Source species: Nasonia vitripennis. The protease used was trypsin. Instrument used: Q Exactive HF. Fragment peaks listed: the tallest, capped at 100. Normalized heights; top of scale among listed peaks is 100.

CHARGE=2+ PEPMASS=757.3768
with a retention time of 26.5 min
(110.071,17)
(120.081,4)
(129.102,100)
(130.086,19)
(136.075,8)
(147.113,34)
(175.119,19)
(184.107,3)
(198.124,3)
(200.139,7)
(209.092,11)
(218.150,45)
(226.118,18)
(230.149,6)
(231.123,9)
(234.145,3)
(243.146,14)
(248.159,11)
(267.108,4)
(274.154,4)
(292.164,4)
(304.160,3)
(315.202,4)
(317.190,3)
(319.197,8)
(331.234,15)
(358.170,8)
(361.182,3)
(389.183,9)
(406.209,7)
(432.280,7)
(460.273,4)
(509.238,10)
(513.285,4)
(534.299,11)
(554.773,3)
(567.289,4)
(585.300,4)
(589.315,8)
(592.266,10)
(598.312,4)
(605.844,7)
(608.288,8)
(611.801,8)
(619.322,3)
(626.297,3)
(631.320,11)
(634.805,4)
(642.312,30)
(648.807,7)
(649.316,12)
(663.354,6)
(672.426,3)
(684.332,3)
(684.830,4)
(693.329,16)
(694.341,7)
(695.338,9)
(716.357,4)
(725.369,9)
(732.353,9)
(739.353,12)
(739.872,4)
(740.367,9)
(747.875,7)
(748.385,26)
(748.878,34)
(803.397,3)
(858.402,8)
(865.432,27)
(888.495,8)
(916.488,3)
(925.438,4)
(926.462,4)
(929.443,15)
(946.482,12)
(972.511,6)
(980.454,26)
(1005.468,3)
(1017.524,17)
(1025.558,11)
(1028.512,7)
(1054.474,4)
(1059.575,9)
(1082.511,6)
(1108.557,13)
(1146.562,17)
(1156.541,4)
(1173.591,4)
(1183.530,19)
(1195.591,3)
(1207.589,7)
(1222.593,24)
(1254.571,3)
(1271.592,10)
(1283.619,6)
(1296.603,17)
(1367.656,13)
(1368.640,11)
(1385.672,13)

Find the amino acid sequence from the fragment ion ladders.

For the precursor at m/z 757.3768 in charge state 2+, the neutral mass is 1512.739 Da.

The y-ion series, read from the C-terminus, with a start of 19.018 (water plus a proton):
y1 147.113: +128.095 = K
y2 218.150: +71.037 = A
y3 331.234: +113.084 = L/I
y4 460.273: +129.039 = E
y5 589.315: +129.042 = E
y7 865.432: +276.117 = a gap, perhaps E + F
y8 980.454: +115.022 = D
y9 1108.557: +128.103 = K
y10 1222.593: +114.036 = N
y11 1385.672: +163.079 = Y
Remaining mass between the last y ion and MH+: 128.07 = K

b series, read from the N-terminus, beginning at a proton (1.007):
b2 292.164: +291.157 = a gap, perhaps K + Y
b3 406.209: +114.045 = N
b4 534.299: +128.090 = K
b ion 925.438: +391.139 = a gap, not read here
b ion 1054.474: +129.036 = E
b ion 1183.530: +129.056 = E
b ion 1296.603: +113.073 = L/I
b ion 1367.656: +71.053 = A
Subtracting water and the last b ion from MH+: 128.08 = K

Combined: KYNKD{276.117}EELAK. These steps give only the mass of each gap. Read L as L or I.

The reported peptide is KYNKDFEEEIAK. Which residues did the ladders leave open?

The gap of 276.117 is FE, calculated 276.111.
Calculated mass 1512.746 Da; observed 1512.739 Da.

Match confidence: 0.99
Assigned peaks: imm(F) (120.08); y1-H2O (129.10); y1-NH3 (130.09); imm(Y) (136.08); y1 (147.11); y2-H2O (200.14); y2 (218.15); int. NK (243.15); b2-H2O (274.15); b2 (292.16); y3 (331.23); int. NKD (358.17); b3-NH3 (389.18); b3 (406.21); y4 (460.27); b4 (534.30); y9++ (554.77); y5 (589.32); b9++ (592.27); y10++ (611.80); b5-H2O (631.32); b10++ (648.81); b11++ (684.33); y11-NH3++ (684.83); y11++ (693.33); p-H2O++ (748.39); p-NH3++ (748.88); y7 (865.43); b7 (925.44); y8 (980.45); b8 (1054.47); y9 (1108.56); b9 (1183.53); y10 (1222.59); b10 (1296.60); b11 (1367.66); y11-NH3 (1368.64); y11 (1385.67)
Likely interfering peptide: TKHEATIADLEER/2 at m/z 756.88, with y1 (175.12); b2 (230.15); y2 (304.16); b5 (567.29); y6 (732.35); y8 (946.48); y9 (1017.52); y10 (1146.56); y11 (1283.62)